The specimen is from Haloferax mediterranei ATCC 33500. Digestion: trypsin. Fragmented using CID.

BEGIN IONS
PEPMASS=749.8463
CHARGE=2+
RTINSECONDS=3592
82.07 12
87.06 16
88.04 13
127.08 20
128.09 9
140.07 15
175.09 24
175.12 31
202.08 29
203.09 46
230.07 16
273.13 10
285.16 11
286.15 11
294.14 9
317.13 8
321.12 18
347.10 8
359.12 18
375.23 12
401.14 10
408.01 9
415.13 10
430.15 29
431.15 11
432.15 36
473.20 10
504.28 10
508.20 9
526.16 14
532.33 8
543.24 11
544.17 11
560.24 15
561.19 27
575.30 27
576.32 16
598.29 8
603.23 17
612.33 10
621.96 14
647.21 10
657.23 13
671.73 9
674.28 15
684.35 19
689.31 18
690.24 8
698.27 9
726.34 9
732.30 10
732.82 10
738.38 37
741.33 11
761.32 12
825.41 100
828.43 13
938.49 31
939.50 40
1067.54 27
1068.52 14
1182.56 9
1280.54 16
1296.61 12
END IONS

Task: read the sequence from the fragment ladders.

The precursor ion at m/z 749.8463 carries charge 2+, so its neutral mass is 1497.678 Da.

Take water plus a proton (19.018) as the start and read the y series from the C-terminus:
y1 175.12: +156.10 = R
y3 375.23: +200.11 = a gap (could be L/I + S, or T + V, in either order)
y4 504.28: +129.05 = E
y5 575.30: +71.02 = A
y6 738.38: +163.08 = Y
y7 825.41: +87.03 = S
y8 938.49: +113.08 = L/I
y9 1067.54: +129.05 = E
y10 1182.56: +115.02 = D
y11 1296.61: +114.05 = N
Last y ion to whole peptide (MH+): 202.08 = a gap (could be A + M, or D + S, in either order)

Beginning at a proton (1.007), read the b ions from the N-terminus:
b2 203.09: +202.08 = a gap (could be A + M, or T + T, in either order)
b3 317.13: +114.04 = N
b4 432.15: +115.02 = D
b5 561.19: +129.04 = E
b6 674.28: +113.09 = L/I
b7 761.32: +87.04 = S

These singly charged ions give only part of the sequence: [202.08]NDELSYAE[200.11]R. L stands for leucine or isoleucine, which have the same mass.

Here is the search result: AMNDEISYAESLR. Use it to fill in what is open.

202.08 Da is AM, whose residues add up to 202.078.
200.11 Da is SL, whose residues add up to 200.116.
Total: 1497.677 Da calculated, 1497.678 Da from the precursor.

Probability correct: 99%
Peak labels: {"175.12": "y1", "375.23": "y3", "504.28": "y4", "575.30": "y5", "738.38": "y6", "825.41": "y7", "938.49": "y8", "1067.54": "y9", "1182.56": "y10", "1296.61": "y11", "203.09": "b2", "317.13": "b3", "432.15": "b4", "561.19": "b5", "674.28": "b6", "761.32": "b7", "415.13": "b4-NH3", "544.17": "b5-NH3", "175.09": "a2", "741.33": "prec-NH3^2+", "359.12": "internal-NDE", "87.06": "N immonium", "88.04": "D immonium"}